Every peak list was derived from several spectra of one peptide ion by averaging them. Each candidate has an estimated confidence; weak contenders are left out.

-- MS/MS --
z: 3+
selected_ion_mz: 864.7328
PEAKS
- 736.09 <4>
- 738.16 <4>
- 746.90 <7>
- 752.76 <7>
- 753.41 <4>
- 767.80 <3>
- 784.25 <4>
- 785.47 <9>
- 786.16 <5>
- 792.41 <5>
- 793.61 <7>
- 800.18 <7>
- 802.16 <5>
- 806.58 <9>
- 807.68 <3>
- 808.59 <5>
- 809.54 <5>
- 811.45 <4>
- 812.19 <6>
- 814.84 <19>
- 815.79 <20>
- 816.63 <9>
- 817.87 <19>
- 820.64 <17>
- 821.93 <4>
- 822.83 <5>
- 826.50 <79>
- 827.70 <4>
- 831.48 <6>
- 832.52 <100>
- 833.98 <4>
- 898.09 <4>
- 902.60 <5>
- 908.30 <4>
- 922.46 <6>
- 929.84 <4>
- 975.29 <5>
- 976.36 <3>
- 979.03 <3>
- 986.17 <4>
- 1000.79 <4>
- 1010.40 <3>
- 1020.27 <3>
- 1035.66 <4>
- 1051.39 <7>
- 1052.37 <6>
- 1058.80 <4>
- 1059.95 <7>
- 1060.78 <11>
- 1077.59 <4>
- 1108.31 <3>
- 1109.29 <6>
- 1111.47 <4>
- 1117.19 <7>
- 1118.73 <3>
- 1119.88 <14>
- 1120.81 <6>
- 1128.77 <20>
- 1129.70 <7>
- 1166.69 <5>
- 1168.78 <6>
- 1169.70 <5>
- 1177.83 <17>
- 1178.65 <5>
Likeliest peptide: THHTS[Phospho]NDRTNINNEEILYVNK
Confidence in the match: uncertain, 45%
Lower-ranked matches: THHT[Phospho]SNDRTNINNEEILYVNK (outside chance, 20%); THHTSNDRT[Phospho]NINNEEILYVNK (outside chance, 15%); T[Phospho]HHTSNDRTNINNEEILYVNK (outside chance, 5%)
Localization is not certain.
Peak labels, assuming the first: 1177.83 (y(19)++), 785.47 (y(19)+++), 1128.77 (y(19)-H3PO4++), 832.52 (precursor-H3PO4+++)

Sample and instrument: Species: Plasmodium falciparum. Ion dissociation was performed by CID. Low-resolution MS/MS; allow 0.5 m/z on fragment masses.